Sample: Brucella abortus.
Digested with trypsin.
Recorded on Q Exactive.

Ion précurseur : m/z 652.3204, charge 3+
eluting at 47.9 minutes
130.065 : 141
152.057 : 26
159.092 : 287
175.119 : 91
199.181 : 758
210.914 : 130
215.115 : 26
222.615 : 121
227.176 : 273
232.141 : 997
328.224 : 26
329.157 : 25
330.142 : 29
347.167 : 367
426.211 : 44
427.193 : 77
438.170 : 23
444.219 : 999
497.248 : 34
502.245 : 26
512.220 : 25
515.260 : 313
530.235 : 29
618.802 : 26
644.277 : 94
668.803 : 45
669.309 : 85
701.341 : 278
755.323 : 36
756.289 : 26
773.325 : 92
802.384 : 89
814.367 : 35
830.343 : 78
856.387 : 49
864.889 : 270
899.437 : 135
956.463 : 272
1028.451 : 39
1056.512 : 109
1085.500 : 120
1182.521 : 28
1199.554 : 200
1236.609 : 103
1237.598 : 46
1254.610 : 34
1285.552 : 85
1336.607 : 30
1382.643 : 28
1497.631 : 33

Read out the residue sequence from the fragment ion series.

Precursor m/z 652.3204 at 3+ works out to 1953.939 Da neutral mass.

Start at 19.018 (water plus a proton) and follow the y series from the C-terminus:
y1 175.119: +156.101 = R
y2 232.141: +57.022 = G
y3 347.167: +115.026 = maybe D
y4 444.219: +97.052 = P
y5 515.260: +71.041 = A
y6 701.341: +186.081 = W
y7 802.384: +101.043 = T
y8 899.437: +97.053 = P
y9 956.463: +57.026 = G
y10 1085.500: +129.037 = E
y11 1199.554: +114.054 = N
y12 1336.607: +137.053 = H
Intact peptide (MH+) less the final y ion: 618.34 = an unassigned stretch

From the N-terminus, the b series, with one proton (1.007) as its origin:
b2 227.176: +226.169 = maybe L/I + L/I
b3 328.224: +101.048 = T
b 1056.512: +728.288 = an unassigned stretch
b 1254.610: +198.098 = possibly P + T (order not shown)

Given the precursor mass, the b ion at 328.224 and the y ion at 1336.607 break bonds that are 291.12 apart: possibly Q + Y (order not shown)

Result: <gap 226.169>T<gap 291.12>HNEGPTWAP<gap 115.026>GR, incomplete where a mass is shown.

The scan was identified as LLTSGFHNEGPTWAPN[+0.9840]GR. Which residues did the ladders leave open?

226.169 Da is LL, whose residues add up to 226.168.
291.12 Da is SGF, whose residues add up to 291.122.
115.026 Da is N[+0.9840], whose residues add up to 115.027.
The whole peptide comes to 1953.933 Da, against 1953.939 measured.

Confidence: 99%
Marked peaks:
  159.092 W immonium
  175.119 y1+
  199.181 a2+
  215.115 y2-NH3+
  222.615 y4++
  227.176 b2+
  232.141 y2+
  328.224 b3+
  329.157 y3-H2O+
  330.142 y3-NH3+
  347.167 y3+
  426.211 y4-H2O+
  427.193 y4-NH3+
  444.219 y4+
  515.260 y5+
  618.802 b12-H2O++
  668.803 y12++
  701.341 y6+
  802.384 y7+
  814.367 y15++
  856.387 y16-NH3++
  864.889 y16++
  899.437 y8+
  956.463 y9+
  1056.512 b10+
  1085.500 y10+
  1182.521 y11-NH3+
  1199.554 y11+
  1236.609 b12-H2O+
  1237.598 b12-NH3+
  1254.610 b12+
  1336.607 y12+